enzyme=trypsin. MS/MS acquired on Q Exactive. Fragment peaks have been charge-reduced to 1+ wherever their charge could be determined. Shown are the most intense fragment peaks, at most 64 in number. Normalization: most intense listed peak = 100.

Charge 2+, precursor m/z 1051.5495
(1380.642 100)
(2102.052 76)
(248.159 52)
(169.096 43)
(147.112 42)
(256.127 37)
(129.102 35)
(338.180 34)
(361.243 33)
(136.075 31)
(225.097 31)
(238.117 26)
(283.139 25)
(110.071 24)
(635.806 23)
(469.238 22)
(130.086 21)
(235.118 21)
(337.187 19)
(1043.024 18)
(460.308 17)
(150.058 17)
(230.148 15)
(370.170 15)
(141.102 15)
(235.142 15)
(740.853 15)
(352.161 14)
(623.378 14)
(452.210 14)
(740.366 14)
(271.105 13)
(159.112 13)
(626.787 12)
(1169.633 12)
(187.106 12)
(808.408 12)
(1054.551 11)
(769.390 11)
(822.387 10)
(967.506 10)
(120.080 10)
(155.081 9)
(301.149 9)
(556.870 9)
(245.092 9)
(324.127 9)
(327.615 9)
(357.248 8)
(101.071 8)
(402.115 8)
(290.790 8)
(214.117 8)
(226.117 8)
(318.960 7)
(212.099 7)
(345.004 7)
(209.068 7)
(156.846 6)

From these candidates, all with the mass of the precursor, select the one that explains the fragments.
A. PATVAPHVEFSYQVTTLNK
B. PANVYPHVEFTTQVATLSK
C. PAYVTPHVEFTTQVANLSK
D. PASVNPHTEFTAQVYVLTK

Result: D, PASVNPHTEFTAQVYVLTK.

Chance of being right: 0.99
Fragment assignments: 147.112 = y1, 248.159 = y2, 361.243 = y3, 460.308 = y4, 623.378 = y5, 1169.633 = y10, 967.506 = y17++, 169.096 = b2, 256.127 = b3, 469.238 = b5, 1380.642 = b13, 740.366 = b14++, 129.102 = y1-H2O, 130.086 = y1-NH3, 230.148 = y2-H2O, 238.117 = b3-H2O, 337.187 = b4-H2O, 452.210 = b5-NH3, 141.102 = a2, 1043.024 = p-NH3++, 159.112 = int SV-CO, 187.106 = int SV, 214.117 = int VN, 235.118 = int PH, 283.139 = int SVN-H2O, 301.149 = int SVN, 101.071 = immonium Q, 110.071 = immonium H, 120.080 = immonium F, 136.075 = immonium Y